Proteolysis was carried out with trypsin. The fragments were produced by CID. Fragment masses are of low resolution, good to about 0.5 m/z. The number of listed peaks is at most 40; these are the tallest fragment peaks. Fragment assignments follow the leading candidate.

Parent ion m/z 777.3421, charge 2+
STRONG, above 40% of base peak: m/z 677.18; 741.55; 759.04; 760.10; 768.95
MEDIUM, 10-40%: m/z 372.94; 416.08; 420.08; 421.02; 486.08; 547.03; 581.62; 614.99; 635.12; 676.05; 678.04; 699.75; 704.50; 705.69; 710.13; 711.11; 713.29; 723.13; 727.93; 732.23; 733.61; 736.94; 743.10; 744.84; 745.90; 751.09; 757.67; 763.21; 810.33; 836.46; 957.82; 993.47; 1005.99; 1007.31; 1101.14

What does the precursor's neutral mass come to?
1552.670 Da. Working: subtract the proton mass 1.00728 from the m/z, then multiply by 2.

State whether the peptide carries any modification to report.
Yes, acetylation on the N-terminus.

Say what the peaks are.
y4: 420.08
y6 +SQ: 635.12
y7 +Q: 763.21
y9 +ED: 1007.31
b4: 416.08
b5 +M: 547.03
b6 +E: 676.05

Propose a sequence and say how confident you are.
[+42.0106]-SSAQMEDQSQSSVK
Estimated probability: 99%
Next best: none found

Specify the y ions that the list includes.
y4, y6, y7 and y9.

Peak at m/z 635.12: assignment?
m/z 635.12 is assigned as y6, that is, the last 6 residues (SQSSVK), charge 1+.

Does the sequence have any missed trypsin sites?
No.

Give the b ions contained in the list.
b4, b5 and b6.